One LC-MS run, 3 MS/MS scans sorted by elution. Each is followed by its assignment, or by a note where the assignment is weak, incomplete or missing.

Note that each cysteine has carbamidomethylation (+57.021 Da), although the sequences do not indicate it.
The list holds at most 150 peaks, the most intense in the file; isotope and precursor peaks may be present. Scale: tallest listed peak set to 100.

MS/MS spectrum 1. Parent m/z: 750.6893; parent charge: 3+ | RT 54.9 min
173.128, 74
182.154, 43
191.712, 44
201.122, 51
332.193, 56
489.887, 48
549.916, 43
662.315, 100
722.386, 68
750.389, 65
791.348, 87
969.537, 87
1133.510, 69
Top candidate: VGDKLDLDNFGGDIETNDGQK (uncertain, 60%)
Observed mass: 2249.046 Da
Explained peaks: y3 = 332.193 | y6 = 662.315 | y7 = 791.348 | y11 = 1133.510

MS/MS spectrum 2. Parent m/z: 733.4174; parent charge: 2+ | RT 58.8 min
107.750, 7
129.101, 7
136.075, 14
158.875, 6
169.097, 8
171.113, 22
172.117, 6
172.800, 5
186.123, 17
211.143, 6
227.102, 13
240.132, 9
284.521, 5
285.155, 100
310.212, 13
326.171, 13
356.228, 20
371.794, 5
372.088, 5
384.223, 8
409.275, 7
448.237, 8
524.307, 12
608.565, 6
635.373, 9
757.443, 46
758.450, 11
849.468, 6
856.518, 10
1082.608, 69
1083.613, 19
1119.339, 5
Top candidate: VANVPEVPLVVDSK (probable, 90%)
Share of listed intensity explained: 79%; Protein match: Large ribosomal subunit protein uL4 (ASPBRDRAFT_45745, A0A1L9UCZ0); Observed mass: 1464.820 Da
Explained peaks: y1-H2O = 129.101 | b2 = 171.113 | b2 13C = 172.117 | PL internal = 211.143 | PE internal = 227.102 | b3 = 285.155 | VPL internal = 310.212 | VPE internal = 326.171 | a4 = 356.228 | b4 = 384.223 | y4 = 448.237 | PLVVD internal = 524.307 | PEVPLV internal = 635.373 | y7 = 757.443 | y7 13C = 758.450 | y8 = 856.518 | y10 = 1082.608 | y10 13C = 1083.613

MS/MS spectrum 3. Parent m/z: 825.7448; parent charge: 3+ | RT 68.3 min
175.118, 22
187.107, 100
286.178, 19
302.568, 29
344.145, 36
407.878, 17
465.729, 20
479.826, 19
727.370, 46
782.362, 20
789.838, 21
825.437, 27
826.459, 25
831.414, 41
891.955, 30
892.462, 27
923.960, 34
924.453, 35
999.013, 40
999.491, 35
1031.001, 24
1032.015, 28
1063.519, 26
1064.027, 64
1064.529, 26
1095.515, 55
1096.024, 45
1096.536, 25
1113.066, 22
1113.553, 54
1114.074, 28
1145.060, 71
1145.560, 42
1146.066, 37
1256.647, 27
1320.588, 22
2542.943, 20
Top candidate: SVVEDVNAVLEHM(+15.99)KEFTEQVR (probable, 90%)
Share of listed intensity explained: 57%; Protein match: Glucose-6-phosphate isomerase (ASPBRDRAFT_43188, A0A1L9UJF7); Observed mass: 2474.213 Da
Explained peaks: y1 = 175.118 | b2 = 187.107 | b3 = 286.178 | VED internal = 344.145 | y13^2 = 831.414 | y15-CH4SO^2 = 891.955 | y15-CH4SO^2 13C = 892.462 | y15^2 = 923.960 | y17^2 = 1031.001 | y18-CH4SO^2 = 1063.519 | y18-CH4SO^2 13C = 1064.027 | y18-CH4SO^2 13C2 = 1064.529 | y18^2 = 1095.515 | y18^2 13C = 1096.024 | y19-CH4SO^2 = 1113.066 | y19^2 = 1145.060 | y19^2 13C = 1145.560 | y19^2 13C2 = 1146.066

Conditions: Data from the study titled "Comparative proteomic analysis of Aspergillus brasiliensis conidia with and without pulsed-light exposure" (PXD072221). The sample analysed here came from Aspergillus brasiliensis CBS 101740. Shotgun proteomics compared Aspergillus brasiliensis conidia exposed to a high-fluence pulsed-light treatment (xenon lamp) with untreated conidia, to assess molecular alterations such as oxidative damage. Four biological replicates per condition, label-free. Proteins were cut into peptides with trypsin. Run on Q Exactive HF.